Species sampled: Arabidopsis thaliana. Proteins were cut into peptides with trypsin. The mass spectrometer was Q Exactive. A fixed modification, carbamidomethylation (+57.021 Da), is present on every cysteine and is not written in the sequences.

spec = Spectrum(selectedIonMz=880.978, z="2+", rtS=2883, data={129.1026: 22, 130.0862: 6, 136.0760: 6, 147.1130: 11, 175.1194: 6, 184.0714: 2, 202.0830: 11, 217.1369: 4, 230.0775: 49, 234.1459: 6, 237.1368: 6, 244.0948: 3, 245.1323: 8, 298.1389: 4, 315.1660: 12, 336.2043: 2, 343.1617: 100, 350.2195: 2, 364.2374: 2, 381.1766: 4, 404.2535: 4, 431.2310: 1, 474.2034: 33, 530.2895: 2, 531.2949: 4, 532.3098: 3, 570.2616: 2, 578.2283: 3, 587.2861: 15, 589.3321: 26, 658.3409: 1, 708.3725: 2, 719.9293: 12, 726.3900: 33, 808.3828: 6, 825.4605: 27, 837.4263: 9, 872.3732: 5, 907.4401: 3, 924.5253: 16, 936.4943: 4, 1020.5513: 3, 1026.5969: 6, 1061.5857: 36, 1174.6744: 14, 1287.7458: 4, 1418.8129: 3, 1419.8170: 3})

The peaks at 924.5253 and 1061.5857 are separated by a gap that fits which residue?
The peaks are 137.0604 apart, matching histidine (H) with residue mass 137.0589.

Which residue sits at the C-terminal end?
Lysine, written K.

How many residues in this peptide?
It contains 16 residues.

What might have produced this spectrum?
1) NDIMLIHVVHGQGSIK: confident

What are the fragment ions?
147.1130 (y1) | 404.2535 (y4) | 532.3098 (y5) | 589.3321 (y6) | 726.3900 (y7) | 825.4605 (y8) | 924.5253 (y9) | 1061.5857 (y10) | 531.2949 (y10^2) | 1174.6744 (y11) | 1287.7458 (y12) | 1418.8129 (y13) | 230.0775 (b2) | 343.1617 (b3) | 474.2034 (b4) | 587.2861 (b5) | 837.4263 (b7) | 936.4943 (b8) | 129.1026 (y1-H2O) | 130.0862 (y1-NH3) | 708.3725 (y7-H2O) | 570.2616 (b5-NH3) | 202.0830 (a2) | 315.1660 (a3) | 217.1369 (IM-CO internal) | 237.1368 (HV internal) | 245.1323 (IM internal) | 336.2043 (HVV internal) | 350.2195 (IHV internal) | 364.2374 (LIH internal) | 1419.8170 (y13 isotope)

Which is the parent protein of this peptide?
ATP synthase protein YMF19 (YMF19, P93303), residues 143 to 158.

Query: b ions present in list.
b2, b3, b4, b5, b7 and b8.

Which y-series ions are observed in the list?
y1, y4, y5, y6, y7, y8, y9, y10, y11, y12 and y13.

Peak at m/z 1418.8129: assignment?
Assignment for m/z 1418.8129: y13, i.e. the last 13 residues (MLIHVVHGQGSIK), charge 1+.